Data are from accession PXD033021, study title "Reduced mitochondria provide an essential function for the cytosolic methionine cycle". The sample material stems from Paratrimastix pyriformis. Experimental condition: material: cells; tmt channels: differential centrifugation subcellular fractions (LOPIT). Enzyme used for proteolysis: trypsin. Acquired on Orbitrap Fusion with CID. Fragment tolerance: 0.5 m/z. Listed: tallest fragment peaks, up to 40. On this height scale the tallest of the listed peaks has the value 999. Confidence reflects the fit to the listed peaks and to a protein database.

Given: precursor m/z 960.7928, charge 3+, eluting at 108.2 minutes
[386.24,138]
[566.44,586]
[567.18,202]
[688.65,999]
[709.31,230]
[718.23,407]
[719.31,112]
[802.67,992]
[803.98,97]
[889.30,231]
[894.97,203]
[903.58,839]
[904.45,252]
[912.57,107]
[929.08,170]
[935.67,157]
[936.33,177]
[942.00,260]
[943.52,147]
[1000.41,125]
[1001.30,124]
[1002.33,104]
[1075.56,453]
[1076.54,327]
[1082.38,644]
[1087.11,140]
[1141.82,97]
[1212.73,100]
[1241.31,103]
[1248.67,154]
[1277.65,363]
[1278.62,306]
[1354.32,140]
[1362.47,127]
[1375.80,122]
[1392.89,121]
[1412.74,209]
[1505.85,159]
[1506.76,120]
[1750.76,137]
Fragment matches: [(718.23, "y6"), (889.30, "y8"), (1075.56, "y9"), (1277.65, "y11"), (1505.85, "y13"), (386.24, "b1"), (709.31, "b4"), (566.44, "b8++"), (1375.80, "b10"), (688.65, "b10++"), (802.67, "b12++"), (1082.38, "b17++"), (903.58, "b6 or b14++"), (719.31, "y6 isotope"), (1076.54, "y9 isotope"), (1278.62, "y11 isotope"), (1506.76, "y13 isotope")]
Candidates, best first:
- (tmt)-RPPEPPLDEDLDSDWGNPYGPER | 90%
Modifications: a TMT 6/10/11-plex tag on the N-terminus
Elemental formula: C124[13C]4H187N32[15N]O43
Monoisotopic mass: 2879.3565 Da
Precursor mass error: +0.0 ppm
Matched intensity: 67%
Bonds covered: 8 of 22
Protein match: Uncharacterized protein (PAPYR_4775, A0ABQ8UNG0)
Species: Paratrimastix pyriformis
Measured neutral mass: 2879.357 Da